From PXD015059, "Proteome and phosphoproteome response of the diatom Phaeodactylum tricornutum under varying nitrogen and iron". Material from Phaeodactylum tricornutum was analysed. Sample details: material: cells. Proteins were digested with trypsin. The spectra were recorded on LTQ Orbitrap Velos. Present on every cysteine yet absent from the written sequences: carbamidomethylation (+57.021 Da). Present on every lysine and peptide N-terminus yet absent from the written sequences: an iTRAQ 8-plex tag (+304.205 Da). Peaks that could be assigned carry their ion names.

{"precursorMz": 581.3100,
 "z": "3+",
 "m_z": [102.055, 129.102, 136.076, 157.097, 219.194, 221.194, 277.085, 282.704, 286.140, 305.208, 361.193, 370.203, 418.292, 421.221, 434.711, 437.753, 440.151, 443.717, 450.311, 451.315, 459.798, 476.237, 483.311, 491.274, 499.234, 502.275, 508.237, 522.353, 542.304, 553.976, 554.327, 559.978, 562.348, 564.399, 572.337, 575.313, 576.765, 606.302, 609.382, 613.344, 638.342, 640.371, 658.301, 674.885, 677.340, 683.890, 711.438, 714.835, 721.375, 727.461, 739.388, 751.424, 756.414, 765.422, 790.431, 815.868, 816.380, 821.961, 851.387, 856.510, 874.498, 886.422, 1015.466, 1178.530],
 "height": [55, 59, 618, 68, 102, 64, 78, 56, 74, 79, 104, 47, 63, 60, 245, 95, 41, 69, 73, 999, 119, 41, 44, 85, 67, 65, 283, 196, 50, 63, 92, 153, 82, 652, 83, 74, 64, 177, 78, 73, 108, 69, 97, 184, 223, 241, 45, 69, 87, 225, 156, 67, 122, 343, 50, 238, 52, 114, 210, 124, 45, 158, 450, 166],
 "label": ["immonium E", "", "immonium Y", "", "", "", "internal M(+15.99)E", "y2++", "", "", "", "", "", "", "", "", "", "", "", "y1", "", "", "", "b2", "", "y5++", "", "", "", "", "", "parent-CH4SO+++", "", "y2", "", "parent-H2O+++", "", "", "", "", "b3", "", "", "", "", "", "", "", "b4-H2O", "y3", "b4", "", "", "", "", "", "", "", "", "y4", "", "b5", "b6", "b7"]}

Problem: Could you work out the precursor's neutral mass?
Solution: 1740.908 Da, obtained as 3 × (m/z − 1.00728).

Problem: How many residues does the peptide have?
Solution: It contains 9 residues.

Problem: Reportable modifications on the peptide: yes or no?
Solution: Yes, oxidation on M5.

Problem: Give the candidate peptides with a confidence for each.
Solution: GEFTM(+15.99)EYLK [0.99]

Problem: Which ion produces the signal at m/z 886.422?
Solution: m/z: 886.422 | Ion: b5 | Description: the first 5 residues (GEFTM), charge 1+

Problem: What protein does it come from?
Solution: Tr-type G domain-containing protein (PHATRDRAFT_44833, B7FVT4), residues 439 to 447.